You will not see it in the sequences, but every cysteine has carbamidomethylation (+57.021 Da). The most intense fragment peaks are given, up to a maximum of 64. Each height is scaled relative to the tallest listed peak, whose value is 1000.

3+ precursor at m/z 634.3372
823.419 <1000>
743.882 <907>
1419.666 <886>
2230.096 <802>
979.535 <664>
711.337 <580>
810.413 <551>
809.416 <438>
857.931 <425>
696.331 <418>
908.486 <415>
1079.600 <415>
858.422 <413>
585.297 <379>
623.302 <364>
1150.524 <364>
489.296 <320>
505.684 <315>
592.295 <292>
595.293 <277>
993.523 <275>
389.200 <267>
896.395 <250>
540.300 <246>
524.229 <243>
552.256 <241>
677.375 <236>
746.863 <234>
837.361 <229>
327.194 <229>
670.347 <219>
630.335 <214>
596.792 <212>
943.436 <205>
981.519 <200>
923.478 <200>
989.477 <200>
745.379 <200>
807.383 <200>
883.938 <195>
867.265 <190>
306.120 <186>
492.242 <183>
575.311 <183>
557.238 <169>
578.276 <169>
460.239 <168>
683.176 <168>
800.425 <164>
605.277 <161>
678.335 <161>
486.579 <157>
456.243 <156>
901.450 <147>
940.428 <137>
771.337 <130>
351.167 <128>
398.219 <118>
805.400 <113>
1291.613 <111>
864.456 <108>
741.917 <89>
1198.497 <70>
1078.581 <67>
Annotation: y4 at 460.239, y5 +Y at 623.302, y7 +LS at 823.419, y9 +AV at 993.523, b5 at 696.331, b6 +L at 809.416, b7 +V at 908.486, b9 +AV at 1078.581, y7-H2O at 805.400
Hits:
1. KEFQYLVAVLSYDPTK, probability 90%
Molecular formula: C90H137N19O26 | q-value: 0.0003 | Source protein: Thiopurine S-methyltransferase (Tpmt, O55060) | Location: 171-186 | Taxon: Mus musculus

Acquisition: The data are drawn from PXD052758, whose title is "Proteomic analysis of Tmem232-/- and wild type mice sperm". The biological source of the sample is Mus musculus. Recorded for this sample: material: sperm from caudal epididymis; time: 8 weeks old; multiplexed genotypes: Tmem232 knockout and wild type. Proteins were subjected to digestion with trypsin. The experiment used timsTOF Pro as its mass spectrometer. Fragment peaks have been charge-reduced to 1+ wherever their charge could be determined.